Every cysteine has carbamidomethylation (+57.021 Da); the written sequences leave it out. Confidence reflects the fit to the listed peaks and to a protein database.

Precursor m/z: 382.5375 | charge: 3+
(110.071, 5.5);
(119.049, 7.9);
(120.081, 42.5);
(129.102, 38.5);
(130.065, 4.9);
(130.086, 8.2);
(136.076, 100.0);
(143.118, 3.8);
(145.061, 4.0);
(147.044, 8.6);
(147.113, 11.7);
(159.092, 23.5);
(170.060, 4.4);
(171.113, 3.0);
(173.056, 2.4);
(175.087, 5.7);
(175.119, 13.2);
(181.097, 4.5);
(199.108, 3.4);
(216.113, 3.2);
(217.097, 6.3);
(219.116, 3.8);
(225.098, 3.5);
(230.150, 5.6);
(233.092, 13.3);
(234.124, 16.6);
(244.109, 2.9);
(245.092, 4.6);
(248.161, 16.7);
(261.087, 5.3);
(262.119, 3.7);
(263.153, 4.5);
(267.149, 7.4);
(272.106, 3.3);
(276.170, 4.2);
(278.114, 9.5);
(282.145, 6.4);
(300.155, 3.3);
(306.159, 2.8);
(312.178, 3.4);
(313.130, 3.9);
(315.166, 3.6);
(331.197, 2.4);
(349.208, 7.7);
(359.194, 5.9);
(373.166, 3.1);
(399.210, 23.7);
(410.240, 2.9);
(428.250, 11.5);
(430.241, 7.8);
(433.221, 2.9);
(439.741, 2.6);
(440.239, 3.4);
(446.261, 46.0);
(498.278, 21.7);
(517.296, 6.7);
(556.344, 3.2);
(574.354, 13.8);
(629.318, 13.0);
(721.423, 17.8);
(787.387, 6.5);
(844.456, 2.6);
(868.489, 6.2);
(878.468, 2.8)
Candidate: YNFFKPTTK
Confidence: confident
Formula: C56H80N12O14
Precursor mass error: -0.9 ppm
Matched intensity: 60%
From protein: NADH dehydrogenase [ubiquinone] 1 beta subcomplex subunit 4 (g.10680, A0A1B6GEJ4)
Position in protein: 59-67
Precursor neutral mass: 1144.591 Da
Identified fragments:
imm(F): 120.081
y1-H2O: 129.102
y1-NH3: 130.086
imm(Y): 136.076
y1: 147.113
internal PT-CO: 171.113
internal PT-H2O: 181.097
internal PT: 199.108
y2-H2O: 230.150
internal NF-CO: 234.124
y2: 248.161
b2-NH3: 261.087
internal NF: 262.119
internal FK: 276.170
b2: 278.114
internal PTT-H2O: 282.145
internal PTT: 300.155
y3-H2O: 331.197
y3: 349.208
y4-H2O: 428.250
y4: 446.261
y5-H2O: 556.344
y5: 574.354
y6: 721.423
y7: 868.489

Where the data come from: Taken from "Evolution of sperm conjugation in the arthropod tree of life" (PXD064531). Recorded for this sample: organism: Cuerna striata; material: spermatostyles (pooled from several males); extract: SDS-PAGE gel slice, in-gel tryptic digest; fraction: gel slice 2. Protein cleavage by trypsin. Acquired on Orbitrap Fusion Lumos.